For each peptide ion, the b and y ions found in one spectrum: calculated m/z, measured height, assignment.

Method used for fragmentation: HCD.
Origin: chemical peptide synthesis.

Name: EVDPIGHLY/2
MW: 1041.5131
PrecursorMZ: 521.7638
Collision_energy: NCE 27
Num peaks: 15
182.08 11 y1
229.12 17 b2
295.17 5 y2
301.67 1 y5^2
344.15 5 b3
350.19 100 y6^2
407.71 31 y7^2
432.22 7 y3
489.25 54 y4
602.33 18 y5
699.38 88 y6
748.36 1 b7
814.41 67 y7
861.45 1 b8
913.48 2 y8

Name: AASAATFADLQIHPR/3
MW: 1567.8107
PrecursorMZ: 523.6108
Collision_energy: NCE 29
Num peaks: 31
143.08 70 b2
175.12 9 y1
205.12 3 y3^2
230.11 49 b3
261.66 3 y4^2
272.17 100 y2
301.15 16 b4
325.69 3 y5^2
372.19 7 b5
382.23 14 y6^2
409.23 65 y3
439.75 12 y7^2
473.24 2 b6
475.26 30 y8^2
522.31 32 y4
548.80 49 y9^2
599.32 54 y10^2
620.30 1 b7
634.84 46 y11^2
650.37 26 y5
670.36 15 y12^2
691.34 1 b8
713.88 34 y13^2
749.39 5 y14^2
763.46 15 y6
806.37 1 b9
878.48 24 y7
949.52 29 y8
1096.59 13 y9
1197.64 5 y10
1268.67 1 y11

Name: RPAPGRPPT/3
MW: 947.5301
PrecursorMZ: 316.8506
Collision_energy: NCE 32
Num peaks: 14
127.58 1 b2^2
217.12 20 y2
254.16 83 b2
312.68 20 y6^2
314.17 42 y3
318.19 28 b6^2
325.20 86 b3
366.72 17 b7^2
470.27 6 y4
479.27 8 b5
527.29 100 y5
624.35 36 y6
635.37 1 b6
695.38 2 y7

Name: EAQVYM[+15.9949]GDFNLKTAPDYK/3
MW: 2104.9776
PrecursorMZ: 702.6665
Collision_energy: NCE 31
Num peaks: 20
147.11 30 y1
201.09 7 b2
310.18 100 y2
329.15 48 b3
425.20 9 y3
428.21 9 b4
522.26 57 y4
593.29 20 y5
598.82 9 y10^2
684.84 42 y12^2
694.34 43 y6
758.36 54 y13^2
822.44 21 y7
839.89 66 y14^2
889.43 27 y15^2
935.52 13 y8
953.46 6 y16^2
1049.56 12 y9
1196.63 15 y10
1368.68 20 y12

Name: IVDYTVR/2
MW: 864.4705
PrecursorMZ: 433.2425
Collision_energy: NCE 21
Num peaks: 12
175.12 1 y1
213.16 28 b2
274.19 1 y2
327.17 1 y5^2
328.19 4 b3
375.24 3 y3
376.70 1 y6^2
491.25 1 b4
538.30 10 y4
592.30 1 b5
653.33 100 y5
752.39 20 y6

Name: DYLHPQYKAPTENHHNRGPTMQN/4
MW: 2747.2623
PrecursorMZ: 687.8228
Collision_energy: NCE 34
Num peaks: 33
133.06 100 y1
261.12 23 y2
279.10 70 b2
392.18 9 b3
459.21 9 b7^2
459.22 9 y8^2
527.75 14 y9^2
529.24 68 b4
544.91 5 y14^3
558.78 13 b9^2
596.28 11 y10^2
607.30 10 b10^2
626.29 6 b5
649.30 5 b16^3
720.34 6 b18^3
722.35 7 b12^2
740.68 24 y19^3
754.35 22 b6
768.34 10 y13^2
779.37 5 b13^2
786.37 30 y20^3
786.38 30 b20^3
803.38 9 y7
816.87 45 y14^2
847.90 5 b14^2
852.39 22 y15^2
916.43 11 y16^2
917.42 35 b7
917.43 35 y8
997.97 8 y17^2
1045.51 12 b8
1054.48 20 y9
1191.54 4 y10

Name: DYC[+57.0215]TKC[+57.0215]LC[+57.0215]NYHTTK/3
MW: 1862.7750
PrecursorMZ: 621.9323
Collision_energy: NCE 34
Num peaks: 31
147.11 84 y1
175.11 4 y3^2
243.64 7 y4^2
248.16 65 y2
279.10 60 b2
325.17 7 y5^2
349.21 95 y3
382.19 5 y6^2
414.65 4 b6^2
439.13 29 b3
462.21 12 y7^2
486.27 71 y4
518.75 5 y8^2
540.18 5 b4
551.21 8 b8^2
598.76 20 y9^2
649.33 35 y5
662.81 47 y10^2
668.27 4 b5
713.33 55 y11^2
758.29 3 b11^2
763.37 45 y6
793.35 100 y12^2
808.82 3 b12^2
828.30 22 b6
923.40 48 y7
941.39 9 b7
1036.49 23 y8
1101.42 3 b8
1196.52 35 y9
1324.61 3 y10

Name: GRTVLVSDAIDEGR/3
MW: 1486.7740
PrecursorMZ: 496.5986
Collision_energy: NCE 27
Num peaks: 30
158.09 1 b3^2
175.12 2 y1
207.63 1 b4^2
214.13 1 b2
232.14 10 y2
238.61 1 y4^2
264.17 3 b5^2
295.15 7 y5^2
313.70 10 b6^2
315.18 1 b3
330.67 2 y6^2
357.22 3 b7^2
361.18 24 y3
388.18 1 y7^2
414.25 9 b4
414.73 7 b8^2
431.70 1 y8^2
450.25 5 b9^2
476.21 100 y4
527.33 55 b5
589.29 54 y5
626.40 41 b6
660.33 27 y6
713.43 8 b7
775.36 18 y7
828.46 33 b8
862.39 29 y8
899.49 33 b9
961.46 2 y9
1012.58 1 b10

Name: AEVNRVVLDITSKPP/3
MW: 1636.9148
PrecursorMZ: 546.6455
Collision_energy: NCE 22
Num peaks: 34
116.07 21 y1
201.09 36 b2
213.12 69 y2
265.15 9 y5^2
300.16 5 b3
321.69 21 y6^2
335.19 17 b6^2
341.22 9 y3
379.21 4 y7^2
384.72 34 b7^2
428.25 32 y4
435.75 18 y8^2
441.26 22 b8^2
485.28 4 y9^2
498.78 74 b9^2
529.30 100 y5
555.32 24 b10^2
570.30 6 b5
605.84 24 b11^2
612.87 4 y11^2
642.38 24 y6
649.36 3 b12^2
669.37 21 b6
669.89 19 y12^2
713.41 10 b13^2
719.42 53 y13^2
757.41 37 y7
761.93 15 b14^2
768.44 48 b7
870.49 21 y8
881.52 17 b8
996.55 51 b9
1109.63 7 b10
1297.71 4 b12

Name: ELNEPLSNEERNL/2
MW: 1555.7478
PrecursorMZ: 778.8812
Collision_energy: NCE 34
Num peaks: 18
132.10 1 y1
243.13 13 b2
246.14 1 y2
357.18 13 b3
402.25 10 y3
486.22 4 b4
531.29 12 y4
536.28 13 y9^2
583.27 1 b5
600.80 1 y10^2
660.33 7 y5
774.37 12 y6
861.41 34 y7
974.49 12 y8
1071.54 100 y9
1200.59 9 y10
1311.62 1 b11
1314.63 11 y11

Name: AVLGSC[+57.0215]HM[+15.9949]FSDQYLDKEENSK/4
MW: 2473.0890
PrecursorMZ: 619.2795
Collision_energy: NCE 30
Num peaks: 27
147.11 13 y1
171.11 52 b2
234.14 4 y2
284.20 3 b3
348.19 6 y3
367.69 9 y6^2
425.20 2 y7^2
477.23 5 y4
481.74 5 y8^2
563.27 15 y9^2
588.28 2 b6
606.27 6 y5
627.30 9 y10^2
629.61 5 y15^3
682.96 5 y16^3
709.64 25 b18^3
711.97 10 y17^3
728.33 8 y12^2
730.97 58 y18^3
734.37 27 y6
747.66 40 b19^3
768.67 100 y19^3
801.87 6 y13^2
849.39 15 y7
875.39 6 y14^2
962.48 13 y8
1125.54 6 y9

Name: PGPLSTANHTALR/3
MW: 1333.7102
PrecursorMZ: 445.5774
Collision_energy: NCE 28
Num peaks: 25
155.08 38 b2
175.12 12 y1
252.13 4 b3
288.20 4 y2
299.18 12 y5^2
356.20 6 y6^2
359.24 14 y3
365.22 6 b4
391.72 6 y7^2
438.22 7 b9^2
442.24 9 y8^2
452.25 4 b5
460.29 34 y4
485.76 59 y9^2
488.75 3 b10^2
542.30 29 y10^2
590.83 57 y11^2
597.35 16 y5
619.34 100 y12^2
711.39 15 y6
738.38 5 b8
782.43 13 y7
883.47 13 y8
970.51 25 y9
1083.59 6 y10

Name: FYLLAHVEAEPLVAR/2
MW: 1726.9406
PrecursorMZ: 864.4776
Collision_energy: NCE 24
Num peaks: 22
175.12 19 y1
311.14 40 b2
424.22 51 b3
537.31 20 b4
555.36 44 y5
560.81 76 y10^2
596.33 56 y11^2
608.34 30 b5
652.87 37 y12^2
709.41 38 y13^2
745.40 57 b6
755.44 39 y7
790.94 11 y14^2
844.47 69 b7
884.48 94 y8
973.51 22 b8
983.55 75 y9
1044.55 15 b9
1120.61 100 y10
1173.59 24 b10
1191.65 56 y11
1304.73 18 y12